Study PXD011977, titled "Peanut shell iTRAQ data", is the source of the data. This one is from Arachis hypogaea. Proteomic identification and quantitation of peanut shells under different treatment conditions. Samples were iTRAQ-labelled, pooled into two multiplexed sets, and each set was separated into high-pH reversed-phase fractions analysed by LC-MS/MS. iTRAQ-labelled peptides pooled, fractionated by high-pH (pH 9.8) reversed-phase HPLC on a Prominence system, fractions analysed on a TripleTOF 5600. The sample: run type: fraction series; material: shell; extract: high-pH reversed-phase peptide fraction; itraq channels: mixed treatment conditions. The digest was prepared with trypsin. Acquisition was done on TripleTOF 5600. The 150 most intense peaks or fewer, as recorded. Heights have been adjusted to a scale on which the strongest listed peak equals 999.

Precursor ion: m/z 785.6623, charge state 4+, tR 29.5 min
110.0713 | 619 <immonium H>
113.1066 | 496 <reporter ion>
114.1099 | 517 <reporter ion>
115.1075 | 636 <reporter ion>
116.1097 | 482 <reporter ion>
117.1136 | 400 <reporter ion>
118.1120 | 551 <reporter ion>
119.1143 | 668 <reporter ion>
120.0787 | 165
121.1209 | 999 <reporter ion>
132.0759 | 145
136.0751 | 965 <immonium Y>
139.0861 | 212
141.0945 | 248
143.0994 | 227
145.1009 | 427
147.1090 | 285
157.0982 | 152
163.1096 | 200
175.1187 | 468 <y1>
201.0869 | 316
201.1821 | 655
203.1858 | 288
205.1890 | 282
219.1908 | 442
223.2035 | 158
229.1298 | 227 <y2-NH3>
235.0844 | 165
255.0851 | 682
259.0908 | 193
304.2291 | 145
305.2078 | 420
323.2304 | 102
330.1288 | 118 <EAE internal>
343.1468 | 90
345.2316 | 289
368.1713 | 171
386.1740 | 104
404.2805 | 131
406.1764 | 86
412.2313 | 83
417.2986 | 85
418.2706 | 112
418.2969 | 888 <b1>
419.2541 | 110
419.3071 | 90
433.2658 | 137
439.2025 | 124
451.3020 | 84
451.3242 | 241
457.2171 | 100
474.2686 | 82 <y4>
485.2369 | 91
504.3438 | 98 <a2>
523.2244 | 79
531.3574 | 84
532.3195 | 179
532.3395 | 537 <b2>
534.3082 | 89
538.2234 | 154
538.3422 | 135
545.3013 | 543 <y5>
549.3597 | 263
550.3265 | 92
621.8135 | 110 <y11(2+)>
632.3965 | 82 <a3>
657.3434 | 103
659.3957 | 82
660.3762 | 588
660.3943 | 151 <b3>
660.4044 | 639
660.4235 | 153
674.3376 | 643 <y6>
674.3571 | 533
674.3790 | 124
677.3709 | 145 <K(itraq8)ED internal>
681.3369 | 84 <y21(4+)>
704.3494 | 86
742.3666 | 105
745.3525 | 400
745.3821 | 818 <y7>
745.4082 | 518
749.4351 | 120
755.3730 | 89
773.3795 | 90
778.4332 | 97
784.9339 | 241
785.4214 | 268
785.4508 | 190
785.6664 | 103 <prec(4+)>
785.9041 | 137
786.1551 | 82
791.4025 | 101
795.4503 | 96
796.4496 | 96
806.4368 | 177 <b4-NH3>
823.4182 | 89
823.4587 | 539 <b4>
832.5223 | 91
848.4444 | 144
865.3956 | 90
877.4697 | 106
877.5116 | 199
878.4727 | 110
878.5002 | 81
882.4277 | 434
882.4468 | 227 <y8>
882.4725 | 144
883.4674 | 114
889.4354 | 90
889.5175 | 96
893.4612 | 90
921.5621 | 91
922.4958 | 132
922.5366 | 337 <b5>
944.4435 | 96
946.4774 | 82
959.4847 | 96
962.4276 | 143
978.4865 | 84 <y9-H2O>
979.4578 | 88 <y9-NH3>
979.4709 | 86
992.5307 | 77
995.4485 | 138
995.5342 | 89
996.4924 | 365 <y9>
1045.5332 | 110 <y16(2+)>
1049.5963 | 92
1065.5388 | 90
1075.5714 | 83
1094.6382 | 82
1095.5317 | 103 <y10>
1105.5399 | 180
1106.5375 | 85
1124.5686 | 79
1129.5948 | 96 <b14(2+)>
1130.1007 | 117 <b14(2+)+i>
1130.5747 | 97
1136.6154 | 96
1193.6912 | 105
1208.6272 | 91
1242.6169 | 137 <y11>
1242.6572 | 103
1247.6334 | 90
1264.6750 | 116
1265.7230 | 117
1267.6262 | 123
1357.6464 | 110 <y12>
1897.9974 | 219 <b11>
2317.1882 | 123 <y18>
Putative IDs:
1. (itraq8)-LNQYVQGNK(itraq8)EDFVNHAEAEVAR (0.99)
Chemical formula: C123[13C]14H215N39[15N]2O43; Theoretical neutral mass: 3138.6308 Da; Intensity explained: 43%; Backbone bonds with an ion: 16 of 21; Observed mass: 3138.620 Da